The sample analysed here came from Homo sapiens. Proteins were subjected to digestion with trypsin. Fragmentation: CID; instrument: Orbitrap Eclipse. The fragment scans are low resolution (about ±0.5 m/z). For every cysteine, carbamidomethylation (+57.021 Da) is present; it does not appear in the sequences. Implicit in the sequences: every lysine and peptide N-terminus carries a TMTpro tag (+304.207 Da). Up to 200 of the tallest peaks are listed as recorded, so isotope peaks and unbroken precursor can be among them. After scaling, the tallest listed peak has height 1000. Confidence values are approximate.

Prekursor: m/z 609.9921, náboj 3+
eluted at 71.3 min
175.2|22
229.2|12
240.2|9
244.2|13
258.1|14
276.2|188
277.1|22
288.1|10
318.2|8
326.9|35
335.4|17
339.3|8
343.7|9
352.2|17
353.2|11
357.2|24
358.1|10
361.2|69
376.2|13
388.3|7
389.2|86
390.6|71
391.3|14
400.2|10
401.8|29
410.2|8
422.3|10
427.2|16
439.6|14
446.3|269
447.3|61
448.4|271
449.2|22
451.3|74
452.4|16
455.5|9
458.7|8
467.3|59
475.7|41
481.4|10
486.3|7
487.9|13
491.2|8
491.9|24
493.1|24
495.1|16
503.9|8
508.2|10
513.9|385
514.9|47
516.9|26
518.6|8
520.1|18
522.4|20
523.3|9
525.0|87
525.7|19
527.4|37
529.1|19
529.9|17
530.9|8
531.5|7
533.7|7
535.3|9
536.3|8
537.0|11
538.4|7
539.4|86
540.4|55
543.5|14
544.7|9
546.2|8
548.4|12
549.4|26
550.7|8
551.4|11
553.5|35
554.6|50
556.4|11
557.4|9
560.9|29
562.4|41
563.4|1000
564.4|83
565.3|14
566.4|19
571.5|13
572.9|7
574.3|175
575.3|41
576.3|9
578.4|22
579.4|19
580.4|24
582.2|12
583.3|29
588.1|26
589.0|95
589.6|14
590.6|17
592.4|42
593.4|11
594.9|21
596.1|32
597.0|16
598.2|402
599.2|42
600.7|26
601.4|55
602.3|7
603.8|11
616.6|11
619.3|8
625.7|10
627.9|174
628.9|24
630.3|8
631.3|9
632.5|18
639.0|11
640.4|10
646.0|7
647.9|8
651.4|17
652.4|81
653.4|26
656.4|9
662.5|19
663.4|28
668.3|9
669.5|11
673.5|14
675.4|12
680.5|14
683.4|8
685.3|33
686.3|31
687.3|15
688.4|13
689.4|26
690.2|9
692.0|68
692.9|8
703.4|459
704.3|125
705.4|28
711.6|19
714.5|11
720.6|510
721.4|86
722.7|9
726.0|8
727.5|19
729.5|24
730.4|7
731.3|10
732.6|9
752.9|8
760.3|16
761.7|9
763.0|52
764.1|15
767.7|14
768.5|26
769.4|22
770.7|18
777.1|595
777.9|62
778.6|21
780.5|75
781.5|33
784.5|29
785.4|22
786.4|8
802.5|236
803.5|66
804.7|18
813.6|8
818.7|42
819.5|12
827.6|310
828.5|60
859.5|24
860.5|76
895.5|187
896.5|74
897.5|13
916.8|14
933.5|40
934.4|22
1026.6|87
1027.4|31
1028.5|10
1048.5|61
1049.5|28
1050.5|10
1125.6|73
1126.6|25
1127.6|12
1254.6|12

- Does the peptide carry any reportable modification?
  None to report.

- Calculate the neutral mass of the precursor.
  By the relation M = (m/z − 1.00728) × 3, M is 1826.954 Da.

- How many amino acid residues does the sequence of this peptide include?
  Its length is 13 residues.

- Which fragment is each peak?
  y(1) +R at 175.2; y(2) +T at 276.2; y(3) +I at 389.2; y(4) +G at 446.3; y(5) +Q at 574.3; y(6) +E at 703.4; y(7) +V at 802.5; y(7)²⁺ at 401.8; y(8) +M at 933.5; y(8)²⁺ at 467.3; y(9) +D at 1048.5; y(9)²⁺ at 525.0; y(10)²⁺ +Q at 589.0; b(2) +AY at 539.4; b(3) +L at 652.4; b(4) +Q at 780.5; b(5) +D at 895.5; b(5)²⁺ at 448.4; b(6) +M at 1026.6; b(6)²⁺ at 513.9; b(7) +V at 1125.6; b(7)²⁺ at 563.4; b(8)²⁺ +E at 627.9; b(10)²⁺ +QG at 720.6; b(11)²⁺ +I at 777.1; b(12)²⁺ +T at 827.6; y(4) M+1 at 447.3; y(5) M+1 at 575.3; b(3) M+1 at 653.4; y(6) M+1 at 704.3; b(4) M+1 at 781.5; y(7) M+1 at 803.5; b(5) M+1 at 896.5; y(8) M+1 at 934.4; b(6) M+1 at 1027.4; y(9) M+1 at 1049.5; b(7) M+1 at 1126.6

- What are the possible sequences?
  AYLQDMVEQGITR - firm, 99%